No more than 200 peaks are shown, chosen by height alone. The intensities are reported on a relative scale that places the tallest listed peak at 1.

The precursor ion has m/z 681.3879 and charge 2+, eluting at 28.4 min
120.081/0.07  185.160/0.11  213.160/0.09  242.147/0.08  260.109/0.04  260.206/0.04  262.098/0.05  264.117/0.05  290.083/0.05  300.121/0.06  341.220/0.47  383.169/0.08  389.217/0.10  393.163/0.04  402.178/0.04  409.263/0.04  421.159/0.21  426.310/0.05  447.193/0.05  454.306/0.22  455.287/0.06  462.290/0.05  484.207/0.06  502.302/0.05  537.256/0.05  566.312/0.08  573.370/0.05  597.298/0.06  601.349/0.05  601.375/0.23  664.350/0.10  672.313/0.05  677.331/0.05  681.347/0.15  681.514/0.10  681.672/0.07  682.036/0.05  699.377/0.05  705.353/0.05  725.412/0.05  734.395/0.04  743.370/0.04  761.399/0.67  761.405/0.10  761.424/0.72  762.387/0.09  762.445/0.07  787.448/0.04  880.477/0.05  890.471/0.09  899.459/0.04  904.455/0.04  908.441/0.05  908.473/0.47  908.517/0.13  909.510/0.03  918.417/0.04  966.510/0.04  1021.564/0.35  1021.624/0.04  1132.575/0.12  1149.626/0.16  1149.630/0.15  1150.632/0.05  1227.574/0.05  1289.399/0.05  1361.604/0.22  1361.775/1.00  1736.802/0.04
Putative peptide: LVQLFPSDTTLK
Certainty: secure, 99%
Mods: none
Molecular formula: C63H104N14O19
Explained intensity: 46%
Bond coverage: 6 of 11
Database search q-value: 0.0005
Species: Mus musculus
Observed mass: 1360.761 Da
Order not fixed by the main ion series: L1-V2, S7-D8, T9-K12
Fragment ions: 120.081 = Imm-F | 213.160 = b2 | 300.121 = internal-PSD | 341.220 = b3 | 389.217 = internal-QLF | 426.310 = a4 | 454.306 = b4 | 462.290 = y4 | 566.312 = y10-H2O++ | 601.375 = b5 | 664.350 = y6 | 761.405 = y7 | 890.471 = y8-H2O | 908.473 = y8 | 1021.564 = y9 | 1132.575 = y10-NH3 | 1149.626 = y10 | 1150.632 = y10 13C | 1361.775 = precursor

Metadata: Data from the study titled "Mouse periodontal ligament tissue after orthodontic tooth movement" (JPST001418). The origin of the sample is Mus musculus. Sample conditions: strain: C57BL/6J; material: periodontal ligament, distal side (tension); treatment: none (contralateral control molar); time: 14 days. Protease: trypsin. Instrument: TripleTOF 5600.